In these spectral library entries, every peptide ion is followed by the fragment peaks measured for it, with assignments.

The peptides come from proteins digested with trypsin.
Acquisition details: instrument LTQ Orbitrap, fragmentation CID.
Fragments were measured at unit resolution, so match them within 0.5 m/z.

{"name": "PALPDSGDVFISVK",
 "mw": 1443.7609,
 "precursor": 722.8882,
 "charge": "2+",
 "msms": {"282.14": [10, "b(3)"],"333.30": [2, "y(3)"],"446.30": [1, "y(4)"],"494.37": [3, "b(5)"],"573.54": 1,"581.36": [1, "b(6)"],"582.53": [11, "y(11)^2"],"593.37": [3, "y(5)"],"620.82": 2,"639.04": [34, "y(12)^2"],"690.78": 2,"692.58": [3, "y(6)"],"704.81": 1,"713.34": 1,"714.18": [3, "precursor-18^2"],"753.40": [2, "b(8)"],"831.45": 1,"852.50": [1, "b(9)"],"864.54": [3, "y(8)"],"951.53": [8, "y(9)"],"952.57": [2, "y(9) M+1"],"999.41": 2,"1066.57": [4, "y(10)"],"1112.53": [4, "b(11)"],"1113.59": [1, "b(11) M+1"],"1145.54": 2,"1163.58": [100, "y(11)"],"1164.66": [26, "y(11) M+1"],"1276.66": [5, "y(12)"],"1277.64": [1, "y(12) M+1"]}}
Probability correct: 99%